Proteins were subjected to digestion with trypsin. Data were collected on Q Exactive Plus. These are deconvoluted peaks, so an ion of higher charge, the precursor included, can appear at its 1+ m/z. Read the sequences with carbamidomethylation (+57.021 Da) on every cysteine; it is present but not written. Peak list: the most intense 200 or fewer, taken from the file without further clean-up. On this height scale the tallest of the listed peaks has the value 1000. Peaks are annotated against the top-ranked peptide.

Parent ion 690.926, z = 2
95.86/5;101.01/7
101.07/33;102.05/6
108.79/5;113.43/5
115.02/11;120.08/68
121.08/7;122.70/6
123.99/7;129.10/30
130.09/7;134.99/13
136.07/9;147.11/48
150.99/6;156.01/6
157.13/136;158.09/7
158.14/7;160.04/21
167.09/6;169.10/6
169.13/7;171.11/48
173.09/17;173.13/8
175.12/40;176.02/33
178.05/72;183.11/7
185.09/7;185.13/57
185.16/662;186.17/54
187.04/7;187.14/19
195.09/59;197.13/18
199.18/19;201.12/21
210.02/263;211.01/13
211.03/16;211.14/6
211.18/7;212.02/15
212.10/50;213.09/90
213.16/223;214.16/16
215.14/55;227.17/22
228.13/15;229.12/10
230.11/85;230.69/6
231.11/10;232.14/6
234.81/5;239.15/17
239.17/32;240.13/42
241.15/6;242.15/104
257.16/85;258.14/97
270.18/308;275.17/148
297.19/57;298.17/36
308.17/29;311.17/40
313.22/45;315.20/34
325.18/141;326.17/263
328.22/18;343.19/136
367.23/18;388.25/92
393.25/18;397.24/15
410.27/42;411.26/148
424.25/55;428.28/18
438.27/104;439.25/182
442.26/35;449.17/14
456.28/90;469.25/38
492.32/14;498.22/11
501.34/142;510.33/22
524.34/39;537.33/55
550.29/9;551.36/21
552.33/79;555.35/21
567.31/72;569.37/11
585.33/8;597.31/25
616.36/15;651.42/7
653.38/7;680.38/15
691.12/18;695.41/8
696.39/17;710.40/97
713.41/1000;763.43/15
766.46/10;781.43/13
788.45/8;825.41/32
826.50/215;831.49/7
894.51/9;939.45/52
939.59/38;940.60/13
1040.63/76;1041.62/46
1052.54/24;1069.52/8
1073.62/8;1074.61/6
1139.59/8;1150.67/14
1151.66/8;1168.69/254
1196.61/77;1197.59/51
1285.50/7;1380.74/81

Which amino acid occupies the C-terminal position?
K (lysine).

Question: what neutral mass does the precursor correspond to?
1379.837 Da, i.e. (m/z − 1.00728) × 2.

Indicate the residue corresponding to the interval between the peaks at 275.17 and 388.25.
The two peaks differ by 113.08; this matches leucine or isoleucine (L/I), residue mass 113.08.

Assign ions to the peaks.
101.07 (immonium Q), 129.10 (y1-H2O), 130.09 (y1-NH3), 147.11 (y1), 171.11 (int LG), 173.09 (int AT), 185.09 (int PD-CO), 185.16 (a2), 186.17 (a2 iso1), 187.14 (int TL-CO), 197.13 (int TL-H2O), 199.18 (int LL-CO), 201.12 (int DL-CO), 211.14 (int LP), 212.10 (int GAT-H2O), 213.09 (int PD), 213.16 (b2), 214.16 (b2 iso1), 215.14 (int TL), 227.17 (int LL), 229.12 (int DL), 230.11 (int GAT), 231.11 (int GAT iso1), 242.15 (int IQ), 257.16 (y2-H2O), 258.14 (y2-NH3), 270.18 (b3), 275.17 (y2), 326.17 (int LPD), 328.22 (int TLL), 343.19 (int LGAT), 388.25 (y3), 424.25 (b5-H2O), 439.25 (int LLPD), 442.26 (b5), 501.34 (y4), 537.33 (b6-H2O), 555.35 (b6), 567.31 (int PDLIQ), 616.36 (y5), 695.41 (y6-H2O), 696.39 (y6-NH3), 713.41 (y6), 826.50 (y7), 939.59 (y8), 1040.63 (y9), 1150.67 (y11-H2O), 1151.66 (y11-NH3), 1168.69 (y11)

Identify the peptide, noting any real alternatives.
* VLGATLLPDLIQK (99%)

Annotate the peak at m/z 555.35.
You are looking at b6 at m/z 555.35, which corresponds to the first 6 residues (VLGATL), charge 1+.

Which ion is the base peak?
The identity of the m/z 713.41 peak is y6: the last 6 residues (PDLIQK), charge 1+.